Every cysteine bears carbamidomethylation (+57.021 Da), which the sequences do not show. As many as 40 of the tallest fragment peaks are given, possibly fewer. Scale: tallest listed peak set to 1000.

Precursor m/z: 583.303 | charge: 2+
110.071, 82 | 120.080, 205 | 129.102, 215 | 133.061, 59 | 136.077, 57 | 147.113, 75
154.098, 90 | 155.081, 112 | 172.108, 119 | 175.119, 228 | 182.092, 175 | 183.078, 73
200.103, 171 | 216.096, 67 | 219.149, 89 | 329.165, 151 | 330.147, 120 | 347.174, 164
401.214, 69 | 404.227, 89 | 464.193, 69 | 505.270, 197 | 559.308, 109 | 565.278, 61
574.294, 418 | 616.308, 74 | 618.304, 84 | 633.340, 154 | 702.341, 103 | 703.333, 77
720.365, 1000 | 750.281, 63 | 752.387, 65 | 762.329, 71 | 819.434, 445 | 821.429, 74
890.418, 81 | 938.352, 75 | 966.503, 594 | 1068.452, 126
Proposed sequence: QAFVSQTSAAR
Confidence in the match: 0.99
Elemental formula: C49H80N16O17; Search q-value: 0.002; Observed mass: 1164.591 Da
Peak identities:
120.080,immonium F
172.108,a2
175.119,y1
182.092,b2-H2O
183.078,b2-NH3
200.103,b2
329.165,b3-H2O
330.147,b3-NH3
347.174,b3
401.214,y8-H2O²⁺
404.227,y4
505.270,y5
574.294,parent-H2O²⁺
616.308,y6-NH3
633.340,y6
703.333,y7-NH3
720.365,y7
819.434,y8
966.503,y9

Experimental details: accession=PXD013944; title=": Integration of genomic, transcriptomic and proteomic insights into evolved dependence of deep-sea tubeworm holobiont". The sample: organism: Paraescarpia echinospica with endosymbiont; material: trophosome; setting: deep-sea cold seep. Cleavage enzyme: trypsin. Run on LTQ Orbitrap.